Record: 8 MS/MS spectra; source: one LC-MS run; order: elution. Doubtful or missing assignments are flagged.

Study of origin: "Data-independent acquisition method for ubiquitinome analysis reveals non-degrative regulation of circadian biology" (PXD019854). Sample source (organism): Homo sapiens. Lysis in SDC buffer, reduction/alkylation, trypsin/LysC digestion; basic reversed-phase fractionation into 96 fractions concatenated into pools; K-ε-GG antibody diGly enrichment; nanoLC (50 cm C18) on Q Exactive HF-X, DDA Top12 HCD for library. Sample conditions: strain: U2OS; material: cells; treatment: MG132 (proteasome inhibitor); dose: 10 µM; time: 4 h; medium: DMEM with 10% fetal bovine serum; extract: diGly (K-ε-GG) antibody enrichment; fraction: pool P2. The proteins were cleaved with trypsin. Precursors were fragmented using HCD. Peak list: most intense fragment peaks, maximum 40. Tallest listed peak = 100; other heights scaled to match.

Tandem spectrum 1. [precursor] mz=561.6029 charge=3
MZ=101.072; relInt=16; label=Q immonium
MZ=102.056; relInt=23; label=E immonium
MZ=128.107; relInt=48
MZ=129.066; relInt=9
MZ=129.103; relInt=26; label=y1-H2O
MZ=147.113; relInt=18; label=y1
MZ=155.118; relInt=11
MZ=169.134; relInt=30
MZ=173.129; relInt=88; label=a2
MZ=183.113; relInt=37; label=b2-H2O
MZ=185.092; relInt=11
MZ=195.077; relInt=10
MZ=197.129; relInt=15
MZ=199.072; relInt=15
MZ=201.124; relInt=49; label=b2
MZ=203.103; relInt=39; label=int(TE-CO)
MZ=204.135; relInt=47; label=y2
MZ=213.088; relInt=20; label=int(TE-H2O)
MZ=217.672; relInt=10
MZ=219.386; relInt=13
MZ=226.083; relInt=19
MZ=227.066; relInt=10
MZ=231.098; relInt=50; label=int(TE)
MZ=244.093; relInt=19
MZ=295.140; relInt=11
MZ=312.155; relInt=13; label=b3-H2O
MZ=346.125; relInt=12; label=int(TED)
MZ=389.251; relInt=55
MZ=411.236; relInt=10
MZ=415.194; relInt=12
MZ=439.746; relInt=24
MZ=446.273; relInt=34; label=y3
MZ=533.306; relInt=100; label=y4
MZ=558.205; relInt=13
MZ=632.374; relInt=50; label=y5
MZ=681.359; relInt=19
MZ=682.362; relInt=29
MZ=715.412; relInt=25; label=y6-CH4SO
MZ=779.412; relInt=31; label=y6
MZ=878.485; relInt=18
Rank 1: VTETEDTQM[Oxidation]VSK[GG]GK - 99%
Modified residues: oxidation on M9 and a diglycine remnant of ubiquitin on K12; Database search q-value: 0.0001; Source protein: Microtubule-associated tumor suppressor 1 (MTUS1, Q9ULD2)

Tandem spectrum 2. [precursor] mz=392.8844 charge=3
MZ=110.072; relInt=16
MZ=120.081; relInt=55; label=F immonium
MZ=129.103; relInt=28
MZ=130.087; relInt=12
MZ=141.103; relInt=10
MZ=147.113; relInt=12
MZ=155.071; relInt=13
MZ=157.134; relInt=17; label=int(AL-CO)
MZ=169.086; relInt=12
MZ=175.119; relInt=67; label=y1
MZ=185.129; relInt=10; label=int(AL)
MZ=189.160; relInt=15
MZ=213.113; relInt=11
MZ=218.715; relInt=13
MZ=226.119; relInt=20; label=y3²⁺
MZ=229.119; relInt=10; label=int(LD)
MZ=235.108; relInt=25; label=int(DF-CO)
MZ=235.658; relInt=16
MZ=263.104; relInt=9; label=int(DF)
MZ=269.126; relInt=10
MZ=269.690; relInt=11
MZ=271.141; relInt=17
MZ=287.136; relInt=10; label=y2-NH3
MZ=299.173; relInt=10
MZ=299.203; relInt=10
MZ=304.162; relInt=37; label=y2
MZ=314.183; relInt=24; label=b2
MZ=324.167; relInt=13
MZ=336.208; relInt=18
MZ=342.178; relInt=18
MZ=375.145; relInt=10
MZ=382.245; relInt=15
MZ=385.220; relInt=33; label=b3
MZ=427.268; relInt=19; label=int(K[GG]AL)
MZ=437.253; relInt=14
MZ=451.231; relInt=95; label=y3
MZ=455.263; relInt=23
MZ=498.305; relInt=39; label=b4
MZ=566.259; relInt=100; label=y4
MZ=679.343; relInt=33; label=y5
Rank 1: AK[GG]ALLDFER - 99%
Modified residues: a diglycine remnant of ubiquitin on K2; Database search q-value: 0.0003; Source protein: Small G protein signaling modulator 3 (SGSM3, Q96HU1)

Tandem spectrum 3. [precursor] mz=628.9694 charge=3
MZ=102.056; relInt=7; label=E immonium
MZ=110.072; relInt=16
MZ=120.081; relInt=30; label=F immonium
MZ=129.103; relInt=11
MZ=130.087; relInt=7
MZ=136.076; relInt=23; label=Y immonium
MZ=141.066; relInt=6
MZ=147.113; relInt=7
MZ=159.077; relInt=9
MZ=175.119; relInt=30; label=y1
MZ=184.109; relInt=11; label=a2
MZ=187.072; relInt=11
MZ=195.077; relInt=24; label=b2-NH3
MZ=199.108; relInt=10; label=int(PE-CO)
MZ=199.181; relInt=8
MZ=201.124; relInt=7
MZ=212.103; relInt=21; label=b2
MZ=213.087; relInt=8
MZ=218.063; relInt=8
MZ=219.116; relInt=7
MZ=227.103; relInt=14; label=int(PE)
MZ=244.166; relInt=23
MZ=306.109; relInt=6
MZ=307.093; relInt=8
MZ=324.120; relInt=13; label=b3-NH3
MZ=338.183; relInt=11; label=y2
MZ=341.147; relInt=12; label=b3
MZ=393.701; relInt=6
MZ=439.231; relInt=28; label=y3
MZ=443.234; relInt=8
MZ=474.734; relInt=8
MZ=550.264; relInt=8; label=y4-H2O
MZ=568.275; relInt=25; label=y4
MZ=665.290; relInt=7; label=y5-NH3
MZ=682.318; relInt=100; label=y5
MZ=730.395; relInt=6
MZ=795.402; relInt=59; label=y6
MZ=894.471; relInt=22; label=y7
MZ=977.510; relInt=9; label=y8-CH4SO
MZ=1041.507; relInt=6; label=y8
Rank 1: NPEFNK[GG]M[Oxidation]VLNETYR - 99%
Modified residues: a diglycine remnant of ubiquitin on K6 and oxidation on M7; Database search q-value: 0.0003; Source protein: CCR4-NOT transcription complex subunit 1 (CNOT1, A5YKK6)

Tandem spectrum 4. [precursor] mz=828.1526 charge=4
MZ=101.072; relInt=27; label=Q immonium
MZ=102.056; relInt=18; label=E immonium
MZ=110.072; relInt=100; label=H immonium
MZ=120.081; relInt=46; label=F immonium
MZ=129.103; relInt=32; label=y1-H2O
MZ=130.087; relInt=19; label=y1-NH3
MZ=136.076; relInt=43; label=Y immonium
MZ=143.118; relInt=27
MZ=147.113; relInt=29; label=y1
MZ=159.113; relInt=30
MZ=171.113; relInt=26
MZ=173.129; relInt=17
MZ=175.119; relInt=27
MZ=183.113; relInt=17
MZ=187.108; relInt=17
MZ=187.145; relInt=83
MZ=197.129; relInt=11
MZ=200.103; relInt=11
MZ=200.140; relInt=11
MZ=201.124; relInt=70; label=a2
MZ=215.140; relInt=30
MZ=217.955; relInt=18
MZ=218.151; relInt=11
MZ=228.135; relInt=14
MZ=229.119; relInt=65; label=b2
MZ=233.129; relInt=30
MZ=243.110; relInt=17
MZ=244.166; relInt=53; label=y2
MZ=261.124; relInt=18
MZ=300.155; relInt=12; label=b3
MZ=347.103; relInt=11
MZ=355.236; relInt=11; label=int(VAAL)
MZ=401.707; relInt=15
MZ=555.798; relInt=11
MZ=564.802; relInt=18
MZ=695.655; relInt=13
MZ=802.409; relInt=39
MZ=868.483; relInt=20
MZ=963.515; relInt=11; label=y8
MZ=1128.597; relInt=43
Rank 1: VEAQNEM[Oxidation]GQHIHC[Carbamidomethyl]YVAALAAHTTFLEQPK - 60%

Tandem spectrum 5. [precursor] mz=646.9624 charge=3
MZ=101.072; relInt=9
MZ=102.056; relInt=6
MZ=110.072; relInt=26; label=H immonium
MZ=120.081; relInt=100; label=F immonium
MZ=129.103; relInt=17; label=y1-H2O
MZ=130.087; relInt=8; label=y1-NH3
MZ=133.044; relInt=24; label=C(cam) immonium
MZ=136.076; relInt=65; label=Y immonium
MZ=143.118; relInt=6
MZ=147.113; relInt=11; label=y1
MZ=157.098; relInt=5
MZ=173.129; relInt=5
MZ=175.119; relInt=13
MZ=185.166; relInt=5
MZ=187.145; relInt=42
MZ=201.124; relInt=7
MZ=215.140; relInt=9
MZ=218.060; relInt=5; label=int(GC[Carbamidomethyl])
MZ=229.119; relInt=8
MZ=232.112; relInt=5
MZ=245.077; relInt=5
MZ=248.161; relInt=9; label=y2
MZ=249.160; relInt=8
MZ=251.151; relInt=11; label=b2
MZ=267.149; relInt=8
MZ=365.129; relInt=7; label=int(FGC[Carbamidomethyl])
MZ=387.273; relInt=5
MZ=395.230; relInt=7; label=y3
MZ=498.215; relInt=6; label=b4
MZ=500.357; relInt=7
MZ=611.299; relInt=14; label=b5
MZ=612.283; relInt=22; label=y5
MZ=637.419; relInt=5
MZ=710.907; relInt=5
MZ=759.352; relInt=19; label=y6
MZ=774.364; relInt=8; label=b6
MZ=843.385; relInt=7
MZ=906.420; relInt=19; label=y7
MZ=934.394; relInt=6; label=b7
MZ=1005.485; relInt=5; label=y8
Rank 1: LHSC[Carbamidomethyl]LYC[Carbamidomethyl]VFFGC[Carbamidomethyl]FTK - 99%
Modified residues: carbamidomethylation on C4, carbamidomethylation on C7 and carbamidomethylation on C12; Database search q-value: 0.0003; Source protein: Ubiquitin carboxyl-terminal hydrolase 22 (USP22, Q9UPT9)

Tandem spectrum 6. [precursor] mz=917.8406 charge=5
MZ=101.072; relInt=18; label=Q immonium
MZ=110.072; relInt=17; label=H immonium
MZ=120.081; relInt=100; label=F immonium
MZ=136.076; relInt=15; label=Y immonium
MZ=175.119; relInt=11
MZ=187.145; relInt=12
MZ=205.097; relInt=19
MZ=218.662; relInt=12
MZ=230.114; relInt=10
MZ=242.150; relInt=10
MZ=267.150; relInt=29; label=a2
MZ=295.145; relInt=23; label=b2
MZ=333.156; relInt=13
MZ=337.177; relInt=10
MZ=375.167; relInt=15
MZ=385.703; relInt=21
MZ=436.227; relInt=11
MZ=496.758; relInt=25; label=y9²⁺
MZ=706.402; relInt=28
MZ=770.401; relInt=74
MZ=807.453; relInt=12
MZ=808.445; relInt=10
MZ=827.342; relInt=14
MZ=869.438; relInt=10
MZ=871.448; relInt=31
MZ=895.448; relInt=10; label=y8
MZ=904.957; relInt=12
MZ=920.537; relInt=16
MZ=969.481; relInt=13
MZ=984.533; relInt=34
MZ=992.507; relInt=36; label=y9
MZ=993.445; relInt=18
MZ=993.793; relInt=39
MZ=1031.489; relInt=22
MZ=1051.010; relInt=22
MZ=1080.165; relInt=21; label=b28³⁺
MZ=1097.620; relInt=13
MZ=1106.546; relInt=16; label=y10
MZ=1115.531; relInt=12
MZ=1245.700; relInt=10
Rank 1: FFVVDC[Carbamidomethyl]RPAEQYNAGHLSTAFHLDSDLM[Oxidation]LQNPSEFAQSVK - 60%
Another precursor seems to contribute: FGSTQEYEAC[Carbamidomethyl]FGQFILTPHIM[Oxidation]TR, charge 3, m/z 917.10; its peaks: y1 175.119, b2 205.097, y6 770.401, y7 871.448, y8 984.533, y9 1097.620

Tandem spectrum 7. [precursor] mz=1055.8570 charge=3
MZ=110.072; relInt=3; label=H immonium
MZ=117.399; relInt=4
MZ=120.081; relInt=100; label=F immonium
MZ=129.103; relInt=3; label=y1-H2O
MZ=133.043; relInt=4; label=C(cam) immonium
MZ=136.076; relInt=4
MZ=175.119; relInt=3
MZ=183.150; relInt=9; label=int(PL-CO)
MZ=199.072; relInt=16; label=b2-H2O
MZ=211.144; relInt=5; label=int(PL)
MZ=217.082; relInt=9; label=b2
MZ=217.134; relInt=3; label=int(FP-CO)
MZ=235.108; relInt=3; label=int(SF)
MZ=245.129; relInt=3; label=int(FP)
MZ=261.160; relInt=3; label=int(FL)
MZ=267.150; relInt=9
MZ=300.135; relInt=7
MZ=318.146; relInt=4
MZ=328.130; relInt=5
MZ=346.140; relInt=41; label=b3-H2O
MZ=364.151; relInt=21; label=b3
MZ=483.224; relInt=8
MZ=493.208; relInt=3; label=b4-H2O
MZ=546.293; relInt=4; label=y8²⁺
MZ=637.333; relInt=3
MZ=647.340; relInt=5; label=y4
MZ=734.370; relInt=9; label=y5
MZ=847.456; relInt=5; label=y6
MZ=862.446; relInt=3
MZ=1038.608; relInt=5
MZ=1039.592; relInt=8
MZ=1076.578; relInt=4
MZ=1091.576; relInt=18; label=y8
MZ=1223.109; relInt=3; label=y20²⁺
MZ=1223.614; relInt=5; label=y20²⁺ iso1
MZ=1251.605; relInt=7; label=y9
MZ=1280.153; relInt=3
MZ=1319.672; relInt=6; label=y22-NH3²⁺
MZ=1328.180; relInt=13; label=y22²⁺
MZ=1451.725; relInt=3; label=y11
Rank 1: ESFFPLTEGNLHTIQSLC[Carbamidomethyl]PFLSK[GG]EEK - 90%
Modified residues: carbamidomethylation on C18 and a diglycine remnant of ubiquitin on K23; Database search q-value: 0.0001; Source protein: E3 ubiquitin-protein ligase listerin (LTN1, O94822)

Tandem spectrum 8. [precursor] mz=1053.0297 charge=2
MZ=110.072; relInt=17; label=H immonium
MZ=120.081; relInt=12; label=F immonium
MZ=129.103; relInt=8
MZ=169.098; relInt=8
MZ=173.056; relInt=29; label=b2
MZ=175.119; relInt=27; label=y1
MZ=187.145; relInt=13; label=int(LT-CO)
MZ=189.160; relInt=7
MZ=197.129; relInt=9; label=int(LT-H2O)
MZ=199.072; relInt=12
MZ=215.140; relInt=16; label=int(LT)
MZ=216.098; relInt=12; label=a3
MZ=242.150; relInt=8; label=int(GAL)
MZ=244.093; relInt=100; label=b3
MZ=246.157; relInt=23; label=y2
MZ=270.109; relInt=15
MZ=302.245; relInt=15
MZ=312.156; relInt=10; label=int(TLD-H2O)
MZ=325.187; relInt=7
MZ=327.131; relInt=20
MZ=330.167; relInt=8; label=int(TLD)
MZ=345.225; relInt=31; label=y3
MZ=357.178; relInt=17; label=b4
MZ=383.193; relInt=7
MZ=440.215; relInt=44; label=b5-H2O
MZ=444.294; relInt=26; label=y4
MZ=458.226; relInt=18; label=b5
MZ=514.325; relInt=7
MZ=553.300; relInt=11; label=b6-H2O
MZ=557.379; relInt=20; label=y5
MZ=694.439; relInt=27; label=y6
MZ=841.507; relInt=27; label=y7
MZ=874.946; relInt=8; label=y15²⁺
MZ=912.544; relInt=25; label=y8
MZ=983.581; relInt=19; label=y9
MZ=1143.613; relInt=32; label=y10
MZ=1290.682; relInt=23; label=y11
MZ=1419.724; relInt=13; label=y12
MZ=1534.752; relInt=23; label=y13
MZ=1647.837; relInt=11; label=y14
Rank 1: DGALTLDEFC[Carbamidomethyl]AAFHLVVAR - 99%
Modified residues: carbamidomethylation on C10; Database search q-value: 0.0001; Source protein: RalBP1-associated Eps domain-containing protein 1 (REPS1, Q96D71)